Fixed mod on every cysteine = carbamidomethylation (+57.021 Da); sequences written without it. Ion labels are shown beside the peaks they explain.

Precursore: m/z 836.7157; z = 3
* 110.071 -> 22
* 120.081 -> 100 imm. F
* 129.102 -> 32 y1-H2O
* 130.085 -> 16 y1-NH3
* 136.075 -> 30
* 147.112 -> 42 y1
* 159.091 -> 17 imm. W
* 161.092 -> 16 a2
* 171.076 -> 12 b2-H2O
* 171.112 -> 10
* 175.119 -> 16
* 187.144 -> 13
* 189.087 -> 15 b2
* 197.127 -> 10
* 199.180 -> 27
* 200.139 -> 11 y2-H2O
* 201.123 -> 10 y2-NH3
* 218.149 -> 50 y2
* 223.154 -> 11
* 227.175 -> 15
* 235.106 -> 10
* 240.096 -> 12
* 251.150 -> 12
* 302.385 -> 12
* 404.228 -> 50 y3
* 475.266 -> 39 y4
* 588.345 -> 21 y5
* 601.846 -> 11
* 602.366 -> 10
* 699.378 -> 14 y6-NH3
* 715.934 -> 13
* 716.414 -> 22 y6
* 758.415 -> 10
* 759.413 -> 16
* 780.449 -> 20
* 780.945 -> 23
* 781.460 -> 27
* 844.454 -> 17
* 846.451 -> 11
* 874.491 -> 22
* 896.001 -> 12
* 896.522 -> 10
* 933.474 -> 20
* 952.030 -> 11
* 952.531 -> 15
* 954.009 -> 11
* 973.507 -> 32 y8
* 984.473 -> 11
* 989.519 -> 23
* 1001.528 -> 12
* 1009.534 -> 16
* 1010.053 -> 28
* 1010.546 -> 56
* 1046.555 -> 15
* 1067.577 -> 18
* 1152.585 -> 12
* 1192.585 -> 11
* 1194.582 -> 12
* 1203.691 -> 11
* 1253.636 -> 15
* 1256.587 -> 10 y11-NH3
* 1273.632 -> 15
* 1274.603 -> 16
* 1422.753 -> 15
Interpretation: TSSSGFADFTSFGNEEQQLAWAK - 0.90
Modifications: none; Elemental formula: C111H158N28O39; Calculated monoisotopic mass: 2507.1241 Da; Matched intensity: 41%; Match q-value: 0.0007; Protein's organism: Mus musculus
Further peaks fit a co-eluting peptide: AVSTQNLELGLMTYDGNTGLLATK/3 at m/z 837.43, with b2 171.112, y9 874.491, y10 989.519, y11 1152.585, y12 1253.636

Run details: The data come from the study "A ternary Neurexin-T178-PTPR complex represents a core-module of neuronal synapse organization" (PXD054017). Species in the dataset: Mus musculus and Rattus norvegicus. Sample conditions: material: brain membrane fraction; treatment: none (input membranes); method: Q Exactive HF-X, HCD top25. Protease used: trypsin. The method of fragmentation was HCD.